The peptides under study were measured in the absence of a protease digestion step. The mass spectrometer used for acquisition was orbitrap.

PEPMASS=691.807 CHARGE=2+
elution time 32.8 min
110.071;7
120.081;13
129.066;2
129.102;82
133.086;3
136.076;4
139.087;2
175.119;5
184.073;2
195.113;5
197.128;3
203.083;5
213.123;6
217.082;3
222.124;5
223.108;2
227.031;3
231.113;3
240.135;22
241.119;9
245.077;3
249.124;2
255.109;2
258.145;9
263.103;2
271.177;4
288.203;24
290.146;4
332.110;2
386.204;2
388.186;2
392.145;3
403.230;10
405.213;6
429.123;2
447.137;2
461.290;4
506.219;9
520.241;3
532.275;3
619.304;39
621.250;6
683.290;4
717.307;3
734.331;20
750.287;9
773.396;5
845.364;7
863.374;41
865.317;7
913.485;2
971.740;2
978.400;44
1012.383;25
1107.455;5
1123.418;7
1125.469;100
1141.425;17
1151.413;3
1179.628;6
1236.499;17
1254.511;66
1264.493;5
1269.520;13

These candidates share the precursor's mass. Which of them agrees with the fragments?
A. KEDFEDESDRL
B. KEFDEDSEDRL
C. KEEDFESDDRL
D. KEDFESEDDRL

It's B: KEFDEDSEDRL. b and y ion matches: 9 for A, 12 for B, 6 for C and 8 for D.

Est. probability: 99%
What each peak is: y2 (288.203), y3 (403.230), y4 (532.275), y5 (619.304), y6 (734.331), y7 (863.374), y8 (978.400), y9 (1125.469), y10 (1254.511), b2 (258.145), b3 (405.213), b4 (520.241), y2-NH3 (271.177), y3-NH3 (386.204), y6-NH3 (717.307), y7-H2O (845.364), y9-H2O (1107.455), y10-H2O (1236.499), b2-H2O (240.135), b2-NH3 (241.119), b3-NH3 (388.186), precursor-NH3 2+ (683.290), internal SE (217.082), internal DE (245.077), internal FD (263.103), internal EDS (332.110), internal EFD (392.145), internal DEDS (447.137), imm. F (120.081)